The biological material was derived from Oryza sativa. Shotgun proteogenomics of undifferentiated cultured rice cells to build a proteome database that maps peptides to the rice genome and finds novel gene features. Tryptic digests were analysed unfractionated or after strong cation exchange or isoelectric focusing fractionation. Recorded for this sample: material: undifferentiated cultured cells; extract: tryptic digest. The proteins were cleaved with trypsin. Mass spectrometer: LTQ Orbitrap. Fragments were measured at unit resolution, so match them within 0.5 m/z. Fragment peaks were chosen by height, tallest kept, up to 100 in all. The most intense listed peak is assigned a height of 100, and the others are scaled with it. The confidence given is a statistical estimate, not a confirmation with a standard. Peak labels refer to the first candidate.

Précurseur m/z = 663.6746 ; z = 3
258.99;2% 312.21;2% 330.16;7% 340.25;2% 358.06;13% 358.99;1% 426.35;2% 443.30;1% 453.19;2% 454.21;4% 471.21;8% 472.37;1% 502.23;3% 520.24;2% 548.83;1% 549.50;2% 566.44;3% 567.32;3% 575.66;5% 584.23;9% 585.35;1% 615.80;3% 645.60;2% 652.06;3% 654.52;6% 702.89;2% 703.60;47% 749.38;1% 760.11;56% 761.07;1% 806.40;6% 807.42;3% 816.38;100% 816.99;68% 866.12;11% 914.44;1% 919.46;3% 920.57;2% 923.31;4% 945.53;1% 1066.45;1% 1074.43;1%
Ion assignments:
- 806.40: y7+
- 703.60: y12++
- 760.11: y13++
- 816.38: y14++
- 866.12: y15++
- 615.80: y16+++
- 258.99: b3+
- 358.06: b4+
- 471.21: b5+
- 584.23: b6+
- 816.99: b15++
- 454.21: b5-NH3+
- 330.16: a4+
- 358.99: b4+ 13C
- 472.37: b5+ 13C
- 585.35: b6+ 13C
Call: GSNVLLPFAFHC[Carbamidomethyl]TGMPIK
Posterior probability: 0.99
Other candidates: none in contention
Mods: carbamidomethylation on C12; Mass error: +0.4 ppm; Cleavages seen: 7 of 17; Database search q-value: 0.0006; Order not fixed by the main ion series: G1-S2, P7-H11, C12-M15, P16-K18